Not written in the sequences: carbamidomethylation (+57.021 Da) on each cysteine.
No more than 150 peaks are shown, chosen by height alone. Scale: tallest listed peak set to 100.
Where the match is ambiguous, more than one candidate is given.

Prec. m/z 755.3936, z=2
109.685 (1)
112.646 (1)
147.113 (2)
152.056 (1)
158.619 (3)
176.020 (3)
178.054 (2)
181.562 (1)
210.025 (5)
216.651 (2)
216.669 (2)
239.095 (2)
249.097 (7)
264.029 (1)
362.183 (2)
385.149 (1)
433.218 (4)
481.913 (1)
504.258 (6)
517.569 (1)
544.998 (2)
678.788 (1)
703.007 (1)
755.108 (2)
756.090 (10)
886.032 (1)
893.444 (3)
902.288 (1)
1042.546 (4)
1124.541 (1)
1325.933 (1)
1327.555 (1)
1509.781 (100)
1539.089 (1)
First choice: [Gln->pyro-Glu]-QHIAALGRPDFSSK (secure, 99%)
Modifications: cyclisation to pyroglutamate on the N-terminus; Chemical formula: C67H104N20O20; Precursor mass error: -0.6 ppm; Intensity explained: 71%; Cleavages seen: 7 of 13; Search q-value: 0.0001; Source protein: Ribonuclease E (rne, P21513); Precursor neutral mass: 1508.773 Da; Stretches of unproven order: Q1-H2, G7-D10, F11-S13
Identified fragments: 1509.78 p | 249.10 b(2) | 504.26 b(5) | 1042.55 b(10) | 433.22 b(4) | 893.44 y(8) | 362.18 b(3) | 147.11 y(1)

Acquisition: The sample derives from Escherichia coli. Sample details: strain: chi1488 (minicell-producing); material: minicells (cell poles); extract: anti-GFP pull-down of MS2-GFP-bound RNA, on-bead tryptic digest. Digestion protease: trypsin. Measured on Q Exactive Plus. Where isotope peaks gave a fragment's charge, it was converted to its singly charged m/z.